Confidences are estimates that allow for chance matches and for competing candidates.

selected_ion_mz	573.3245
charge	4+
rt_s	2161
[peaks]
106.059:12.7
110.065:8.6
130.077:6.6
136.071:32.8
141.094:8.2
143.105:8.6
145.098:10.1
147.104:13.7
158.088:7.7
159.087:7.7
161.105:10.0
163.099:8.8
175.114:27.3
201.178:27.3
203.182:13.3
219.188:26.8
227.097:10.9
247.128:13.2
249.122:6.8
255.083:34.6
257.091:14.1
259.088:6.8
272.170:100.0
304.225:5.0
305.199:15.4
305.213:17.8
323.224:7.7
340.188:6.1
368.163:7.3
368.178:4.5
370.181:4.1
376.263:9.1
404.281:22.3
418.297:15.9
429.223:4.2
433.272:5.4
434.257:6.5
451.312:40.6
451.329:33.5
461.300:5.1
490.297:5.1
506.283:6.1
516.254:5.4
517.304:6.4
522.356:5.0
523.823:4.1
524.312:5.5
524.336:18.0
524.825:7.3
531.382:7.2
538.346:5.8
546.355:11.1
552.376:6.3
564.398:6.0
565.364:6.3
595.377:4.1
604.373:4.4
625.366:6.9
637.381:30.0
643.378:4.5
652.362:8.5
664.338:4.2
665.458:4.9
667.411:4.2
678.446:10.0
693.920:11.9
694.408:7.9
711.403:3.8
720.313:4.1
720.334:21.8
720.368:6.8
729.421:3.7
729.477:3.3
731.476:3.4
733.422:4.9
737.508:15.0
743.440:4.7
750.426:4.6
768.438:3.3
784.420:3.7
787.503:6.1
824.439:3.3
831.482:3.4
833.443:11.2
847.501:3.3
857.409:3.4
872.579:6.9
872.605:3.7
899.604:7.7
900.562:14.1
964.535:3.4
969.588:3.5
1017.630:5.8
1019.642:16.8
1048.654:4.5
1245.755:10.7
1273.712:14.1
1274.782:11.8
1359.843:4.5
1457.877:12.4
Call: (+304.21)-K(+304.21)YFPELAIGFEDPR - 99%
Modifications: an iTRAQ 8-plex tag on the N-terminus and an iTRAQ 8-plex tag on K1
Molecular formula: C94[13C]14H164N24[15N]2O28
Monoisotopic mass: 2289.2619 Da
Precursor error: +3.1 ppm
Explained intensity: 26%
Bond coverage: 8 of 13
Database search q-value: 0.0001
Explained peaks: 272.170 [y2 +PR] | 720.334 [y6] | 737.508 [b1 +(+304.21)-K(+304.21)] | 900.562 [b2 +Y] | 524.336 [b3^2 +F] | 637.381 [b5^2 +PE] | 693.920 [b6^2 +L] | 1457.877 [b7 +A] | 729.421 [b7^2] | 872.579 [a2] | 1019.642 [a3] | 340.188 [int(PEL)] | 524.312 [int(PELAI)] | 305.213 [cleaved tag]

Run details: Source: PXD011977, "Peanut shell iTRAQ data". Sample origin: Arachis hypogaea. Sample conditions: run type: fraction series; material: shell; extract: high-pH reversed-phase peptide fraction; itraq channels: mixed treatment conditions. Protease used: trypsin. Spectra from TripleTOF 5600.